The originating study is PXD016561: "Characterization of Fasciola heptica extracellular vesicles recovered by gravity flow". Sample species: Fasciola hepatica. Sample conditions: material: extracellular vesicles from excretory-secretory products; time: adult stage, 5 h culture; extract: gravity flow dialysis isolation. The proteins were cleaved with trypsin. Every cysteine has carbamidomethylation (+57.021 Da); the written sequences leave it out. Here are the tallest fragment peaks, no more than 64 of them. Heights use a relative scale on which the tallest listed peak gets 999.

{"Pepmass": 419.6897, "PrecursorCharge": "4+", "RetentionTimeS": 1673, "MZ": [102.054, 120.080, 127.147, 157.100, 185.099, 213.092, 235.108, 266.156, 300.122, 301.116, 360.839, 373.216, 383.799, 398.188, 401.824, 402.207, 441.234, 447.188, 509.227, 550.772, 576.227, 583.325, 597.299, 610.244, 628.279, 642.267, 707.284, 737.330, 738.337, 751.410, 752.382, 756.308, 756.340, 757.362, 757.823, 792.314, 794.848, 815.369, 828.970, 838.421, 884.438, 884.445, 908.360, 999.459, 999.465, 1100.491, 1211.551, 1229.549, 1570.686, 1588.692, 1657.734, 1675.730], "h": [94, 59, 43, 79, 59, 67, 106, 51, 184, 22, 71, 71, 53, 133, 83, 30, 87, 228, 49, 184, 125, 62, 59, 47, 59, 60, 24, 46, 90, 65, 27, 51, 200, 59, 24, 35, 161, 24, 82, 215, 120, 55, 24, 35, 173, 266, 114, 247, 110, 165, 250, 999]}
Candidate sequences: {"SPDFETDKPQSCHK": "99%"}
PTMs: only the fixed ones
Chemical formula: C70H106N20O26S
Monoisotopic mass: 1674.7308 Da
Bonds covered: 8 of 13
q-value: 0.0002
From protein: Drug transporter (D915_007900, A0A2H1C1T4)
Position in protein: 14-27
Taxon: Fasciola hepatica
Identified fragments: prec at 1675.730, y10 at 1229.549, b4 at 447.188, y6 at 756.340, b3 at 300.122, y9 2+ at 550.772, y8 at 999.465, y13 at 1588.692, y13 2+ at 794.848, b5 at 576.227, y7 at 884.438, y10-H2O at 1211.551, y13-H2O at 1570.686, imm(E) at 102.054, y6-H2O at 738.337, a2 at 157.100, y5-NH3 at 642.267, imm(F) at 120.080, b13-H2O 2+ at 756.308, b9 2+ at 509.227, y12-H2O 2+ at 737.330, b7 at 792.314, b9-H2O at 999.459